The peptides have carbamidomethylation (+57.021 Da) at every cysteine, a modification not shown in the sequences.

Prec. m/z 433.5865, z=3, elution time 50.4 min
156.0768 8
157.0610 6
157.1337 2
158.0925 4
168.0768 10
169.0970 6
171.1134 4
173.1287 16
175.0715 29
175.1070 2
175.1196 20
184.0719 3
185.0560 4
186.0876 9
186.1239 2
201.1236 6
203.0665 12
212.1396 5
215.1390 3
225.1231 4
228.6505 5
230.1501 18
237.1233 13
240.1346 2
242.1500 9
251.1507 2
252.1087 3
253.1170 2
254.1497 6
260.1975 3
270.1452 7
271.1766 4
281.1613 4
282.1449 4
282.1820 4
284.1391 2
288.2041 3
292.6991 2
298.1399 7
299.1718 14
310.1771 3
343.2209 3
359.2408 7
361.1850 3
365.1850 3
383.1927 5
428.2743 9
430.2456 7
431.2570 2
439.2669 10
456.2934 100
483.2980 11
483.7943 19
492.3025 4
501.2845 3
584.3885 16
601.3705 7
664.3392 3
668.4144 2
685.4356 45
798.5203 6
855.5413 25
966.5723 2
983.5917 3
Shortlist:
  DSIQGITKPAIR (prob. 99%)
Error: +1.7 ppm
Share of listed intensity explained: 79%
Cleavages seen: 10 of 11
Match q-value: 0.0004
Measured neutral mass: 1297.738 Da
Residues the ladder does not order: D1-S2
Marked peaks: 158.09 is y1-NH3, 169.10 is internal PA, 171.11 is internal GI, 173.13 is internal SI-CO, 175.07 is a2, 175.12 is y1, 185.06 is b2-H2O, 186.09 is internal QG, 201.12 is internal SI, 203.07 is b2, 212.14 is internal TK-H2O, 215.14 is internal IT, 228.65 is y4(2+), 230.15 is internal TK, 242.15 is internal IQ, 271.18 is y2-NH3, 282.18 is internal PAI, 288.20 is y2, 292.70 is y5(2+), 298.14 is b3-H2O, 299.17 is internal IQG, 343.22 is y6(2+), 359.24 is y3, 428.27 is y8(2+), 439.27 is y4-NH3, 456.29 is y4, 483.30 is y9-H2O(2+), 483.79 is y9-NH3(2+), 492.30 is y9(2+), 584.39 is y5, 668.41 is y6-NH3, 685.44 is y6, 798.52 is y7, 855.54 is y8, 966.57 is y9-NH3, 983.59 is y9

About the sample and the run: The proteins had been digested by trypsin. Instrument = Q Exactive.